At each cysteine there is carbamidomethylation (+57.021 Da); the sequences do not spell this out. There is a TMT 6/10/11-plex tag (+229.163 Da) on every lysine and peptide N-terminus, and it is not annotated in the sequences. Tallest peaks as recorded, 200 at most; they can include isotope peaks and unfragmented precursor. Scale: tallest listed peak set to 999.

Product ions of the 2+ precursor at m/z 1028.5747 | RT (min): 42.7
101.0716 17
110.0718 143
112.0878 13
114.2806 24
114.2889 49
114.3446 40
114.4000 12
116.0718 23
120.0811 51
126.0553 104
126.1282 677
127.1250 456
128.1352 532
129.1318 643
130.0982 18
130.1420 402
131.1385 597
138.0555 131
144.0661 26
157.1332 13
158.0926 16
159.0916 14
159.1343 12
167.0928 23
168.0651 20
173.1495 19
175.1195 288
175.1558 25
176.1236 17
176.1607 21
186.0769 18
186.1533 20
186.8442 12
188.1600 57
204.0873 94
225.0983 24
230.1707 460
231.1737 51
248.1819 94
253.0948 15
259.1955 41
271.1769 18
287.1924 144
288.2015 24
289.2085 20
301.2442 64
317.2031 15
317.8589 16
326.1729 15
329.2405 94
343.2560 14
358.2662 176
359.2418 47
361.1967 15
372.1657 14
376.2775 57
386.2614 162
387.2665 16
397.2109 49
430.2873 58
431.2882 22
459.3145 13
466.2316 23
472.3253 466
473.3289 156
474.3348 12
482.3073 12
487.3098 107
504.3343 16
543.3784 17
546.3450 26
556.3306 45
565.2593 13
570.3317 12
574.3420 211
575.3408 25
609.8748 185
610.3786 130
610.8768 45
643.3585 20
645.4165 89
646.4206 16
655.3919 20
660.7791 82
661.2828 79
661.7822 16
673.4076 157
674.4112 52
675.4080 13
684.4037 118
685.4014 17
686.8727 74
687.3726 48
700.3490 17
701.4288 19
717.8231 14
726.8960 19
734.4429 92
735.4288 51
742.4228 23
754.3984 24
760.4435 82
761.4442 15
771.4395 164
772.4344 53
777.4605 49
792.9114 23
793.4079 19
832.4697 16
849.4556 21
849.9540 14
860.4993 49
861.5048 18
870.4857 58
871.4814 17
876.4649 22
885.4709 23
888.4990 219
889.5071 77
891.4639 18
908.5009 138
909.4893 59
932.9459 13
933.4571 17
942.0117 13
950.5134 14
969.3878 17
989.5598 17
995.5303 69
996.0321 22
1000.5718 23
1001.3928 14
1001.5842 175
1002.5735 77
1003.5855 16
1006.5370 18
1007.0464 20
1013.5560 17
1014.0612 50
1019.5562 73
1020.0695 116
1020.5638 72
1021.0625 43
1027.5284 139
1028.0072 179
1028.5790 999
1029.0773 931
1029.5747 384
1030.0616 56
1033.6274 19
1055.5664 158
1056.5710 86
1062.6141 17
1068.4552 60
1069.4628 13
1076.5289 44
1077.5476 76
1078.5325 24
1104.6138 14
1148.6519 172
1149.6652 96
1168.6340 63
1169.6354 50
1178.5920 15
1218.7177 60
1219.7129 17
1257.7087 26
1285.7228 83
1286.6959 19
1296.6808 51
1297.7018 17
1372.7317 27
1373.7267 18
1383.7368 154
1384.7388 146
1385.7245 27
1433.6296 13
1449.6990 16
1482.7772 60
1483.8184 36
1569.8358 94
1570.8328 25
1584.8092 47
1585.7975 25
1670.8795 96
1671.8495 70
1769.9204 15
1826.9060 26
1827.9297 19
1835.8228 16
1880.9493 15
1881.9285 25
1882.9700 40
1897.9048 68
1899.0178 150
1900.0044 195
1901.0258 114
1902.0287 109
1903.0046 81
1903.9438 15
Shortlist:
  GVTSVSQIFHSPDLAIR | high, 99%
Mods: only the fixed ones | Precursor mass error: +1.6 ppm | Share of listed intensity explained: 73% | Bonds covered: 15 of 16 | Protein match: Plasma protease C1 inhibitor (SERPING1, P05155) | Residues: 217-233 | Taxon: Homo sapiens | Precursor neutral mass: 2055.135 Da | Order not shown by the fragments: P12-D13
Peak assignments: 101.0716 (imm. Q), 110.0718 (imm. H), 112.0878 (imm. R-NH3), 120.0811 (imm. F), 126.1282 (reporter), 127.1250 (reporter), 128.1352 (reporter), 129.1318 (reporter), 130.1420 (reporter), 131.1385 (reporter), 158.0926 (y1-NH3), 175.1195 (y1), 176.1236 (y1 13C), 225.0983 (HS internal), 230.1707 (cleaved tag), 231.1737 (cleaved tag 13C), 259.1955 (a1), 271.1769 (y2-NH3), 287.1924 (b1), 288.2015 (y2), 326.1729 (PDL internal), 358.2662 (a2), 359.2418 (y3), 372.1657 (FHS internal), 386.2614 (b2), 387.2665 (b2 13C), 397.2109 (PDLA internal), 459.3145 (a3), 472.3253 (y4), 473.3289 (y4 13C), 474.3348 (y4 13C2), 487.3098 (b3), 546.3450 (a4), 556.3306 (b4-H2O), 570.3317 (y5-NH3), 574.3420 (b4), 575.3408 (b4 13C), 643.3585 (b10 2+), 645.4165 (a5), 646.4206 (a5 13C), 655.3919 (b5-H2O), 673.4076 (b5), 674.4112 (b5 13C), 684.4037 (y6), 685.4014 (y6 13C), 686.8727 (b11 2+), 687.3726 (b11 2+ 13C), 726.8960 (b12-NH3 2+), 742.4228 (b6-H2O), 754.3984 (y7-NH3), 760.4435 (b6), 761.4442 (b6 13C), 771.4395 (y7), 792.9114 (b13 2+), 793.4079 (b13 2+ 13C), 849.4556 (b14 2+), 849.9540 (b14 2+ 13C), 860.4993 (a7), 861.5048 (a7 13C), 870.4857 (b7-H2O), 871.4814 (b7-H2O 13C), 876.4649 (b15-NH3 2+), 885.4709 (y16 2+), 888.4990 (b7), 889.5071 (b7 13C), 891.4639 (y8-NH3), 908.5009 (y8), 1001.5842 (b8), 1019.5562 (parent-H2O 2+), 1020.0695 (parent-NH3 2+), 1020.5638 (parent-NH3 2+ 13C), 1021.0625 (parent-NH3 2+ 13C2), 1028.5790 (parent 2+), 1029.0773 (parent 2+ 13C), 1029.5747 (parent 2+ 13C2), 1055.5664 (y9), 1056.5710 (y9 13C), 1148.6519 (b9), 1149.6652 (b9 13C), 1168.6340 (y10), 1169.6354 (y10 13C), 1257.7087 (a10), 1285.7228 (b10), 1296.6808 (y11), 1372.7317 (b11), 1373.7267 (b11 13C), 1383.7368 (y12), 1384.7388 (y12 13C), 1482.7772 (y13), 1569.8358 (y14), 1570.8328 (y14 13C), 1584.8092 (b13), 1670.8795 (y15), 1769.9204 (y16)

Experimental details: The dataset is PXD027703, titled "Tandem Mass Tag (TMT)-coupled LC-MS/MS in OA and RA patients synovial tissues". The origin of the sample is Homo sapiens. Sample conditions: run type: fraction series; material: synovial tissue; mixed groups: rheumatoid arthritis pools and osteoarthritis pools; extract: high pH reversed-phase peptide fraction. Enzyme: trypsin. Recorded with HCD fragmentation (instrument: Q Exactive).